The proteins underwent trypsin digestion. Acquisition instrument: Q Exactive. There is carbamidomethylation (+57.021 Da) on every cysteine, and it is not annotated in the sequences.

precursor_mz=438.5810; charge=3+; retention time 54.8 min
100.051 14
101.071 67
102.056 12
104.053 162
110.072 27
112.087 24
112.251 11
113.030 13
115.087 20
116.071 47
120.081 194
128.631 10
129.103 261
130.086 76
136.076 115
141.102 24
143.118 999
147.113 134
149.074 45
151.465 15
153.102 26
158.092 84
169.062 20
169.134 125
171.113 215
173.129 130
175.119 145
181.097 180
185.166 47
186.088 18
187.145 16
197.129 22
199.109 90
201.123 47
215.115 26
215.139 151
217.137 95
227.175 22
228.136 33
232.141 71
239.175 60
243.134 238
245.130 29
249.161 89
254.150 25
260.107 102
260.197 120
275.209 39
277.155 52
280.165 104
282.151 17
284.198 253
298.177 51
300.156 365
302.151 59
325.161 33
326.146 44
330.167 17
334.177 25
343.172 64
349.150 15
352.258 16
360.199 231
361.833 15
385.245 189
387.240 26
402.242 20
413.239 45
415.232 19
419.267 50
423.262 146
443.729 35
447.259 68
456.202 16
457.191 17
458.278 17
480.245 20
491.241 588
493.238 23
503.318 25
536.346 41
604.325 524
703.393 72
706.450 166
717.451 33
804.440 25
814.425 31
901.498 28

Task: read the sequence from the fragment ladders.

For the precursor at m/z 438.5810 in charge state 3+, the neutral mass is 1312.721 Da.

y ladder as read from the C-terminus, with water plus a proton (19.018) as the base:
y1 175.119: +156.101 = R
y2 232.141: +57.022 = G
y3 360.199: +128.058 = Q
y4 491.241: +131.042 = M
y5 604.325: +113.084 = L/I
y6 703.393: +99.068 = V
y7 804.440: +101.047 = T
y8 901.498: +97.058 = P
What is left from the last y ion to MH+: 412.23 = an unassigned stretch

With a proton (1.007) as the starting point, the b ladder from the N-terminus reads:
b2 243.134: +242.127 = a gap (could be E + L/I, or K + N, in either order)
b3 300.156: +57.022 = G
b4 413.239: +113.083 = L/I

Combined: [242.127]GLPTVLMQGR. These steps give only the mass of each gap. I and L are not distinguished.

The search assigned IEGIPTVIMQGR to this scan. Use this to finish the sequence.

242.127: IE, 242.127 by calculation
Calculated mass 1312.717 Da; observed 1312.721 Da.

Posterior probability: 99%
Annotated peaks: 175.12 y1, 232.14 y2, 360.20 y3, 491.24 y4, 604.33 y5, 703.39 y6, 804.44 y7, 901.50 y8, 243.13 b2, 300.16 b3, 413.24 b4, 158.09 y1-NH3, 215.12 y2-NH3, 343.17 y3-NH3, 215.14 a2, 385.25 a4, 280.17 int PTV-H2O, 298.18 int PTV, 101.07 Q immonium, 102.06 E immonium, 104.05 M immonium, 112.09 R-NH3 immonium